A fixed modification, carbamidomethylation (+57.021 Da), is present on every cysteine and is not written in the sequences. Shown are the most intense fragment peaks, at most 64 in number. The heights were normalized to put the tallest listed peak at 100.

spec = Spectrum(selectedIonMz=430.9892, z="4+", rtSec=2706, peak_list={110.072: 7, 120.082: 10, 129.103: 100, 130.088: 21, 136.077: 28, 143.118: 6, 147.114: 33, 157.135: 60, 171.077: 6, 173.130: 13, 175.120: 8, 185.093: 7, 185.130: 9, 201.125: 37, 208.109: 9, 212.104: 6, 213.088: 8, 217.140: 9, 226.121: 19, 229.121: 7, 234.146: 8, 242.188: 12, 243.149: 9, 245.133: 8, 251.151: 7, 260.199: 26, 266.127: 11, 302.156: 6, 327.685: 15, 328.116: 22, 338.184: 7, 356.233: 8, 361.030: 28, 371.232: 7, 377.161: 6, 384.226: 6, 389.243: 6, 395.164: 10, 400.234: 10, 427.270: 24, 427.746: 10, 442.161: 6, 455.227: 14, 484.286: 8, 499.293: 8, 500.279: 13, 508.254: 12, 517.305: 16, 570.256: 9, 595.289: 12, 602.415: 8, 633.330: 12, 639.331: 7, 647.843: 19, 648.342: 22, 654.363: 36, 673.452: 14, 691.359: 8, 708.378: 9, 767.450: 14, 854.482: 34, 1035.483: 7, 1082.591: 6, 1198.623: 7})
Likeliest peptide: ALKNPDDLSLHQELK
How sure: 0.99
Modifications: none
Molecular formula: C75H125N21O25
Calculated monoisotopic mass: 1719.9155 Da
Error: +7.0 ppm
Cleavages seen: 11 of 14
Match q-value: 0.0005
Precursor neutral mass: 1719.928 Da
Matched peaks:
147.114 y1+
260.199 y2+
389.243 y3+
517.305 y4+
654.363 y5+
327.685 y5++
767.450 y6+
384.226 y6++
854.482 y7+
427.746 y7++
484.286 y8++
1082.591 y9+
647.843 y11++
185.130 b2+
427.270 b4+
129.103 y1-H2O+
130.088 y1-NH3+
242.188 y2-H2O+
371.232 y3-H2O+
499.293 y4-H2O+
500.279 y4-NH3+
639.331 y11-NH3++
157.135 a2+
173.130 LS-CO internal
185.093 PD-CO internal
201.125 LS internal
212.104 NP internal
213.088 PD internal
229.121 DL internal
243.149 KN internal
251.151 LH internal
266.127 HQ internal
328.116 PDD internal
338.184 SLH internal
356.233 LKN internal
442.161 NPDD internal
455.227 KNPD internal
508.254 LHQE internal
110.072 H immonium
648.342 y11++ iso1

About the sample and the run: The proteins had been digested by trypsin. The measurements used Orbitrap Fusion Lumos as the mass spectrometer and HCD for fragmentation.